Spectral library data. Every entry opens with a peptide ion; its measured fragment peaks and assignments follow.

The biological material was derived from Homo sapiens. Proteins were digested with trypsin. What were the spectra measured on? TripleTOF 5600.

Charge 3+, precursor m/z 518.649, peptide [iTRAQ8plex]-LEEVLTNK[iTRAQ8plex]
  102.055,3 (imm E)
  136.075,21
  137.083,3
  139.084,4
  141.096,7
  143.104,8
  145.102,15
  147.065,12
  147.110,11
  149.119,7
  153.106,6
  159.103,6
  175.120,7
  187.135,3
  201.186,20
  202.183,4
  203.184,13
  205.192,10
  215.140,3
  219.193,13
  221.085,10
  221.194,8
  223.200,4
  281.054,60
  290.155,6
  304.225,5
  305.210,25 (cleaved tag)
  326.967,15
  341.019,13
  362.240,4
  376.251,13
  388.256,5
  402.180,8
  415.042,7
  418.295,30 (b1)
  420.238,3
  433.268,4
  440.289,4
  451.319,36 (y1)
  459.289,12
  461.311,4
  477.295,9
  515.344,8
  532.271,6
  546.357,3
  547.337,39 (b2)
  565.360,32 (y2)
  572.360,7
  590.377,14
  603.318,8
  648.389,7 (a3)
  649.375,5 (y3-NH3)
  666.406,25 (y3)
  676.384,100 (b3)
  704.357,19
  725.446,5
  748.446,3
  753.450,13
  775.443,42 (b4)
  779.484,4 (y4)
  779.536,4
  803.443,8
  888.546,7 (b5)
  889.523,5
Confidence: 99%

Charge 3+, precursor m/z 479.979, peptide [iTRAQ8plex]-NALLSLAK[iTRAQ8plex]
  122.010,3
  129.102,2
  130.075,3
  139.087,4
  141.096,9
  143.104,15
  145.106,13
  147.108,6
  149.115,3
  153.110,5
  157.133,2
  159.098,3
  161.112,3
  163.111,2
  170.100,2
  173.128,18 (int(LS-CO))
  183.115,5
  185.125,2
  188.151,2
  201.122,7 (int(LS))
  201.184,32
  203.185,11
  205.193,8
  215.120,4
  219.194,20
  221.195,8
  223.201,3
  233.131,3
  245.652,3
  296.196,4
  302.184,4
  304.170,3
  304.230,3
  305.213,10 (cleaved tag)
  362.237,5
  390.299,3
  391.270,2
  418.296,21
  419.253,57 (b1)
  451.314,57 (y1)
  461.304,2
  462.298,18 (a2)
  475.313,2
  489.289,6
  490.290,100 (b2)
  521.343,2
  522.354,45 (y2)
  537.375,4
  548.338,2
  565.372,16
  575.377,11 (a3)
  602.370,3
  603.374,57 (b3)
  635.432,6 (y3)
  636.375,4
  636.411,7
  716.461,11 (b4)
  722.468,10 (y4)
  785.482,21 (b5-H2O)
  785.490,3
  803.481,6
  803.496,2 (b5)
  804.507,3
  835.558,4 (y5)
Confidence: 99%

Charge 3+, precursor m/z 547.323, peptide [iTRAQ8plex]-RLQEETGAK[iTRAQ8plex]
  102.055,9 (imm E)
  129.105,14
  130.084,16
  141.095,14
  143.098,14
  145.100,24
  147.114,17
  157.099,13
  158.085,13
  159.105,10
  160.089,10
  161.110,21
  163.110,14
  165.123,9
  188.108,6
  201.183,71
  203.182,21
  205.193,12
  215.126,8
  219.191,39
  221.196,14
  231.167,15
  304.217,8
  305.208,8
  337.735,5
  376.231,7
  402.276,8
  416.244,8
  419.292,6
  434.252,13
  444.285,28
  451.317,26 (y1)
  480.782,9 (b5++)
  482.248,6
  519.318,8
  522.352,14 (y2)
  557.370,17 (b2-NH3)
  579.382,14 (y3)
  595.336,10 (b8++)
  668.392,21
  668.882,12
  680.423,19 (y4)
  685.429,11 (b3-NH3)
  711.388,8
  739.387,5
  747.431,7
  749.444,6
  803.501,9
  814.465,7 (b4-NH3)
  831.455,5
  932.509,5
  932.549,12 (a5)
  943.527,5 (b5-NH3)
  960.500,4
  960.546,7 (b5)
  961.539,10
  1118.582,10
  1118.590,9 (b7)
  1189.637,7 (b8)
  1206.630,5
  1335.753,9
  1336.787,5
  1621.961,11
  1639.961,100 (precursor)
Confidence: 98%

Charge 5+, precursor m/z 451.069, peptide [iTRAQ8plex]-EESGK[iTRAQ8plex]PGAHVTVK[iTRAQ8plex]
  102.054,17 (imm E)
  110.071,68 (imm H)
  129.102,9
  130.049,7
  139.086,16
  141.096,35
  143.101,48
  145.104,43
  147.109,28
  149.115,10
  155.081,13
  157.096,6
  158.084,6
  159.101,8
  161.110,11
  162.098,10
  163.108,11
  165.117,6
  170.099,7
  173.128,7
  181.061,15
  181.108,9
  188.151,13
  190.095,6
  190.150,7
  199.071,6
  201.182,97
  203.183,27
  205.191,15
  209.104,7
  209.139,16
  215.119,6
  219.193,51
  221.193,14
  223.202,9
  226.117,9 (int(PGA))
  237.136,11
  238.132,6
  241.083,7
  248.112,7
  266.125,9 (int(GAH))
  294.119,7
  304.221,8
  305.209,89
  305.210,39 (cleaved tag)
  335.183,32
  363.178,39 (int(PGAH))
  388.285,15
  406.259,7 (a1)
  433.249,7
  434.254,100 (b1)
  444.281,6 (y5++)
  462.246,14 (int(PGAHV))
  535.298,7 (a2)
  545.282,9 (b2-H2O)
  550.386,22 (y2)
  552.366,6
  563.297,43 (b2)
  577.359,6 (int(SGK[iTRAQ8plex]))
  651.435,44 (y3)
  724.379,20
  737.503,6
  750.503,18 (y4)
  1112.670,29 (y8)
Confidence: 99%